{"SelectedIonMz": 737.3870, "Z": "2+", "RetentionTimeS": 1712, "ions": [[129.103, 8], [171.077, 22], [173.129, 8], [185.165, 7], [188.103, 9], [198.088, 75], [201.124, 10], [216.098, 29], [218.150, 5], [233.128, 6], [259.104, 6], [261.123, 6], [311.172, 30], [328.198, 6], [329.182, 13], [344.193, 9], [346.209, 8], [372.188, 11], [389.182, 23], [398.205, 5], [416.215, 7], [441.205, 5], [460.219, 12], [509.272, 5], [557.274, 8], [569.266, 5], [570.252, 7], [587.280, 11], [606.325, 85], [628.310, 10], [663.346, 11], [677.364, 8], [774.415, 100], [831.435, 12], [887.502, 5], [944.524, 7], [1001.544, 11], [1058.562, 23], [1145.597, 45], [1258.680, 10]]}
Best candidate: [Carbamidomethyl]-ASISGGGLPAPYQAK, likely
Identified fragments:
mz,ion
129.103,y1-H2O
188.103,a2
198.088,b2-H2O
201.124,y2-NH3
216.098,b2
218.150,y2
233.128,int(PY-CO)
259.104,int(SGGG)
261.123,int(PY)
311.172,b3-H2O
328.198,y3-H2O
329.182,b3
346.209,y3
389.182,int(PYQ)
398.205,b4-H2O
416.215,b4
460.219,int(APYQ)
509.272,y4
557.274,int(PAPYQ)
569.266,b7-H2O
587.280,b7
606.325,y5
628.310,int(PAPYQA)
677.364,y6
774.415,y7
887.502,y8
944.524,y9
1001.544,y10
1058.562,y11
1145.597,y12
1258.680,y13

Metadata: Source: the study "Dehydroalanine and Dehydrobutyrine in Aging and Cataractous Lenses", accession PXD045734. The sample comes from Homo sapiens. Conditions of this sample: material: lens fiber cells; extract: urea-insoluble fraction. Enzymatic digestion was performed using trypsin. Setup: Q Exactive, HCD.